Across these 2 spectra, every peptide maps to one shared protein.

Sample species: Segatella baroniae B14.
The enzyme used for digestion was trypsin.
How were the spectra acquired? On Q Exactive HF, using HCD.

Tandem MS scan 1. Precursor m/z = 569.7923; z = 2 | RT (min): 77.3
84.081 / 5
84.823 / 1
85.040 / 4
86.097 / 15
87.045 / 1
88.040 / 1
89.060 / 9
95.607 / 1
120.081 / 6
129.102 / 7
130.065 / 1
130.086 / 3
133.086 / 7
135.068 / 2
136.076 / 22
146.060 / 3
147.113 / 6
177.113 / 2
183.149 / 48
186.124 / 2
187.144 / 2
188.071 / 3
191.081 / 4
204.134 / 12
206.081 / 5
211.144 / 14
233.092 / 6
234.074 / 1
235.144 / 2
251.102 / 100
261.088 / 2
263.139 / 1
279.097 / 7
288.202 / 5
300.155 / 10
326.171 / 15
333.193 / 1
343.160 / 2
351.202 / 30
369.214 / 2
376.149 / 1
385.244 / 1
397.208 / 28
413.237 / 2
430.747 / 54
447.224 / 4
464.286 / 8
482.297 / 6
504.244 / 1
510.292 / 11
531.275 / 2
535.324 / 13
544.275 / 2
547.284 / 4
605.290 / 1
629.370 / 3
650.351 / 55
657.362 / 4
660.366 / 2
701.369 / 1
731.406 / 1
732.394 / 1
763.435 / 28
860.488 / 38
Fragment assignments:
* 84.081 = imm K-NH3
* 86.097 = imm L/I
* 88.040 = a1
* 120.081 = imm F
* 129.102 = y1-H2O
* 130.086 = y1-NH3
* 136.076 = imm Y
* 147.113 = y1
* 183.149 = internal PI-CO
* 186.124 = y2-H2O
* 204.134 = y2
* 211.144 = internal PI
* 251.102 = a2
* 261.088 = b2-H2O
* 279.097 = b2
* 300.155 = internal IDA
* 326.171 = internal PID
* 333.193 = y3-H2O
* 351.202 = y3
* 376.149 = b3
* 397.208 = internal PIDA
* 413.237 = internal IDAI
* 430.747 = y8++
* 447.224 = internal DAIF
* 464.286 = y4
* 510.292 = internal PIDAI
* 535.324 = y5
* 650.351 = y6
* 657.362 = internal PIDAIF
* 763.435 = y7
* 860.488 = y8
First choice: DYPIDAIFGK, 99%

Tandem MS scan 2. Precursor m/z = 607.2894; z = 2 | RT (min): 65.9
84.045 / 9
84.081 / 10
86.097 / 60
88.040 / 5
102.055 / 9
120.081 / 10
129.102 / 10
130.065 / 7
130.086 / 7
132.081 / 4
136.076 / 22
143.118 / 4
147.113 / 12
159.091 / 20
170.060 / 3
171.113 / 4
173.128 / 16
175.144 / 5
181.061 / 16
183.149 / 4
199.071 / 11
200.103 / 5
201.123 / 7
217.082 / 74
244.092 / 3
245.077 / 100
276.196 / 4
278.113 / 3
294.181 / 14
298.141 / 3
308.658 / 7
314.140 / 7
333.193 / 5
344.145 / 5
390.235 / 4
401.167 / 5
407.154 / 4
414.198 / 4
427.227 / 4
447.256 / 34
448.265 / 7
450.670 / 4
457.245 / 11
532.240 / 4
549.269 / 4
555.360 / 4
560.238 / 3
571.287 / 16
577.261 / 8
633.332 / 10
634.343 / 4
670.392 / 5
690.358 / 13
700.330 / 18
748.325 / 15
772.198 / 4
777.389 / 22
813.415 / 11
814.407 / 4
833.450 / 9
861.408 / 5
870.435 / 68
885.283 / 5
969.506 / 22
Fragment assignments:
* 84.045 = imm E-H2O
* 84.081 = imm K-NH3
* 86.097 = imm L/I
* 88.040 = a1
* 102.055 = imm E
* 120.081 = imm F
* 129.102 = y1-H2O
* 130.086 = y1-NH3
* 136.076 = imm Y
* 143.118 = internal GL-CO
* 147.113 = y1
* 171.113 = internal GL
* 217.082 = a2
* 244.092 = internal EN
* 245.077 = b2
* 278.113 = internal NY
* 294.181 = y2
* 344.145 = b3
* 401.167 = b4
* 407.154 = internal ENY
* 414.198 = internal GLEN
* 457.245 = y3
* 571.287 = y4
* 700.330 = y5
* 813.415 = y6
* 870.435 = y7
* 969.506 = y8
First choice: DEVGLENYFK, 99%

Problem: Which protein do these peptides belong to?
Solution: Ppic-type ppiase domain protein (PBR_2816, D8DZV5).

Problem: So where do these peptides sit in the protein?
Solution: DEVGLENYFK (318-327), DYPIDAIFGK (416-425).

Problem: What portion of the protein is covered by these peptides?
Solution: In residues: 20 of 476, or 4%.